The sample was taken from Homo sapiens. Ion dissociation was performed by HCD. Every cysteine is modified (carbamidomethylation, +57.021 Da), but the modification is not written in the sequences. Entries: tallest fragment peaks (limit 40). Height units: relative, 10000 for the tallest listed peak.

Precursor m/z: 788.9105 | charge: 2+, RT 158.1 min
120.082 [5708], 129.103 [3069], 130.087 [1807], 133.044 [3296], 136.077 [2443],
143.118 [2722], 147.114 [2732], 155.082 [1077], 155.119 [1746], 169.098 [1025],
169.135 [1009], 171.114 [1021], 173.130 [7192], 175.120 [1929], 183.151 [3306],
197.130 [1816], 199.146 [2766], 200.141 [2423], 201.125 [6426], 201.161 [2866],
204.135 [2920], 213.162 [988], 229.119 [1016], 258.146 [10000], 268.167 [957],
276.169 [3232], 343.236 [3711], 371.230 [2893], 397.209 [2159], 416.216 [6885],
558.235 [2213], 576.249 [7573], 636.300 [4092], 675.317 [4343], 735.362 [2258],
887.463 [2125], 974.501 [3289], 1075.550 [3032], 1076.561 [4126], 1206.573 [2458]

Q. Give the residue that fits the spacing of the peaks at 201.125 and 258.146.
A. Subtraction gives 57.021, which matches the residue mass of glycine (G) (57.021).

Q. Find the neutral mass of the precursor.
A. From (m/z − 1.00728) × 2 we get 1575.806 Da.

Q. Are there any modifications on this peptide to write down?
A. No, there is none to report.

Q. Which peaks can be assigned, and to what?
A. y1+ 147.114, y2+ 204.135, y4+ 416.216, y5+ 576.249, y6+ 675.317, y8+ 887.463, y9+ 974.501, y10+ 1075.550, b2+ 201.125, b3+ 258.146, b4+ 371.230, y1-H2O+ 129.103, y1-NH3+ 130.087, y5-H2O+ 558.235, a2+ 173.130, a4+ 343.236, internal-LG-CO 143.118, internal-LG 171.114, internal-VL 213.162, Imm-C(cam) 133.044

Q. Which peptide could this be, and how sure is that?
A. SLGLMTSVLVCPDGK (confident, 99%)

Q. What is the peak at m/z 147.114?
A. What appears at m/z 147.114 is y1+, namely the last residue (K), charge 1+.

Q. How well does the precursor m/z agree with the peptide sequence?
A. The deviation from the calculated m/z of 788.9073 is +4.1 ppm.